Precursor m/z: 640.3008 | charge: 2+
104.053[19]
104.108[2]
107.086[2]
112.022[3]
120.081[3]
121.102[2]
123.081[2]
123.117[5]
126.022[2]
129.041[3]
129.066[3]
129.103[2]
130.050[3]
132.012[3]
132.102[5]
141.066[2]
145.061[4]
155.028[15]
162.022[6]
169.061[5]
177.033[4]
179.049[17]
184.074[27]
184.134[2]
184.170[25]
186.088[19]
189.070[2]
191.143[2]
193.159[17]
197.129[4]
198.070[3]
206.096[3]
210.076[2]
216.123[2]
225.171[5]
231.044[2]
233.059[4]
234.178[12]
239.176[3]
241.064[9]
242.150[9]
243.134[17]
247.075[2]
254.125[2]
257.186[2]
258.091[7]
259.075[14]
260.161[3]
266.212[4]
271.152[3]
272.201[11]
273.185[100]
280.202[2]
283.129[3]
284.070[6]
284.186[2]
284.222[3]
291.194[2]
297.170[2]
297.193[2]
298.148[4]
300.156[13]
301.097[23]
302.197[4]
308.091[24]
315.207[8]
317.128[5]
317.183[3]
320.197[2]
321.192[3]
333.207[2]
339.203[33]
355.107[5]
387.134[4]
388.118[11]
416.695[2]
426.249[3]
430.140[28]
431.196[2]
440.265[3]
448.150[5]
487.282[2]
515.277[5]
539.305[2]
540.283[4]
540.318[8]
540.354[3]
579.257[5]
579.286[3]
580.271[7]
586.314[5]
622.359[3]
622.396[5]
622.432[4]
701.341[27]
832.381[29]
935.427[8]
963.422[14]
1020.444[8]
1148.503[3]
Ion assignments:
ion	m/z
M immonium	104.05
y1	132.10
y2-H2O	242.15
y2-NH3	243.13
b2-NH3	254.13
y2	260.16
b2	271.15
y3-NH3	300.16
internal MGQ	317.13
y3	317.18
b7 2+	416.70
y4-NH3	431.20
a4	487.28
b4	515.28
b5	586.31
b6	701.34
b7	832.38
a8	935.43
b8	963.42
b9	1020.44
b10	1148.50
Peptide: NRMLADMMGQL, high, 99%
Formula: C51H90N16O16S3
Calculated mass: 1278.5883 Da
Precursor error: -1.0 ppm
Matched intensity: 23%
Protein match: Tetratricopeptide repeat protein 36 (Ttc36, Q8VBW8)
Protein positions: 169-179
Taxon: Mus musculus
Neutral mass: 1278.587 Da
Stretches of unproven order: N1-R2, M3-L4

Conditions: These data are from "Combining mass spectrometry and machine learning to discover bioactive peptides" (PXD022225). This one is from Mus musculus. The workflow contained no protease digestion step. The fragments were produced by HCD.